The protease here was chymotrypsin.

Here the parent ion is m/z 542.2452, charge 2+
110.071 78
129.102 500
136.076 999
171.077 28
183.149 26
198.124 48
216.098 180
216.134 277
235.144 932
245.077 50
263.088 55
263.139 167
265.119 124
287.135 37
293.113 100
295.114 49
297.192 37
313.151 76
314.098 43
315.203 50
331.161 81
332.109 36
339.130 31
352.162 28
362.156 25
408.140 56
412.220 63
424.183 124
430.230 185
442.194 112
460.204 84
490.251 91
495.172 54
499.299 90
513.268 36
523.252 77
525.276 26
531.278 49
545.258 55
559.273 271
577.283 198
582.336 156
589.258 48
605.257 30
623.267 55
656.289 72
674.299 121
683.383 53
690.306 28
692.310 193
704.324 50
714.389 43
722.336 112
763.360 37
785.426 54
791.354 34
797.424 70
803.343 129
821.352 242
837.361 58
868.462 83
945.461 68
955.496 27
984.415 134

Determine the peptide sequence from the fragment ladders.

The neutral mass calculated from the precursor m/z 542.2452 and charge 2+ is 1082.476 Da.

The y ions, taken from the C-terminus, build up from water plus a proton (19.018):
y2 263.088: +244.070 = a gap consistent with D + E, or M(+15.99) + P
y3 362.156: +99.068 = V
y4 490.251: +128.095 = K
y5 577.283: +87.032 = S
y6 692.310: +115.027 = D
y7 821.352: +129.042 = E
y8 984.415: +163.063 = Y
Final y -> MH+: 99.07 = V

b ions, from the N-terminus, starting at a proton (1.007):
b2 263.139: +262.132 = a gap consistent with V + Y
b(n) 722.336: +459.197 = residues left unassigned
From the last b ion to the whole peptide (MH+ - H2O): 343.14 = residues left unassigned

Sequence with mass gaps: VYEDSKV[244.070 Da].

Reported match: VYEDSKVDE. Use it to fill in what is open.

DE weighs 244.070, for the gap of 244.070.
Calculated mass 1082.477 Da; observed 1082.476 Da.

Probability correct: 99%
Fragment matches:
136.08 imm(Y)
235.14 a2
216.13 int SK
559.27 y5-H2O
821.35 y7
577.28 y5
692.31 y6
430.23 int DSKV
263.14 b2
984.42 y8
803.34 y7-H2O
265.12 int YE-CO
674.30 y6-H2O
722.34 b6
293.11 int YE
490.25 y4
460.20 b8-NH3^2
331.16 int DSK
313.15 int DSK-H2O
408.14 int YED
263.09 y2
495.17 int YEDS
315.20 int SKV
704.32 b6-H2O
245.08 y2-H2O
198.12 int SK-H2O
314.10 int EDS-H2O
297.19 int SKV-H2O
332.11 int EDS
362.16 y3